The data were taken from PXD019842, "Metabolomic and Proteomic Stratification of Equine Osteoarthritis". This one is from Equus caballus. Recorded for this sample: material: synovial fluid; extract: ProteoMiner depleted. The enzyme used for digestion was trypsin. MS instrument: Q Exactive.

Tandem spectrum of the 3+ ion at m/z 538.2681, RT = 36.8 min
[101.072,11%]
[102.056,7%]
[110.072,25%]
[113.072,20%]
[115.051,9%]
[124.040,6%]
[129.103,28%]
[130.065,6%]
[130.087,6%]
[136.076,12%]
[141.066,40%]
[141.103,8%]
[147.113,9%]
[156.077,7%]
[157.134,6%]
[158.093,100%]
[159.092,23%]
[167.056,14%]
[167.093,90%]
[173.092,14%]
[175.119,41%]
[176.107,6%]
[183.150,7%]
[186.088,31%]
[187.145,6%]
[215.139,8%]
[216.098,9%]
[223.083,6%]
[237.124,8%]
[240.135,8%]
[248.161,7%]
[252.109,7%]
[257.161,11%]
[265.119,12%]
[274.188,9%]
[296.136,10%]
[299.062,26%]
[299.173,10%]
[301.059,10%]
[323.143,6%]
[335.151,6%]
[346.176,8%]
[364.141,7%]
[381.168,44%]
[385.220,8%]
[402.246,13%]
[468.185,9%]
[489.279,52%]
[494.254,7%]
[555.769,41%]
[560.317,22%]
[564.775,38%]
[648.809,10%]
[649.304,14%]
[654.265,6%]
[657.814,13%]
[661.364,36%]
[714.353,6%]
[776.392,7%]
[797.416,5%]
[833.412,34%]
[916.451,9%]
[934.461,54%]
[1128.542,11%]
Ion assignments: Imm-Q (101.072) | Imm-H (110.072) | a2 (158.093) | Imm-W (159.092) | int(TA) (173.092) | y1 (175.119) | b2 (186.088) | int(SQ) (216.098) | y2-NH3 (257.161) | y2 (274.188) | int(H(+57.02)T) (296.136) | b3 (299.173) | int(WH(+57.02)) (381.168) | y3-NH3 (385.220) | y3 (402.246) | int(H(+57.02)TGD) (468.185) | y4 (489.279) | int(LWH(+57.02)) (494.254) | y10-H2O++ (555.769) | y5 (560.317) | y10++ (564.775) | y11-H2O++ (648.809) | y11-NH3++ (649.304) | y11++ (657.814) | y6 (661.364) | y12++ (714.353) | y7 (776.392) | y8 (833.412) | y9-H2O (916.451) | y9 (934.461) | y10 (1128.542)
Interpretation: NALWH(+57.02)TGDTASQVR (confidence 90%)
Mods: carbamidomethylation on H5
Elemental formula: C68H105N23O23
Backbone bonds with an ion: 12 of 13
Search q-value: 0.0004
Neutral mass: 1611.782 Da
Order not fixed by the main ion series: N1-A2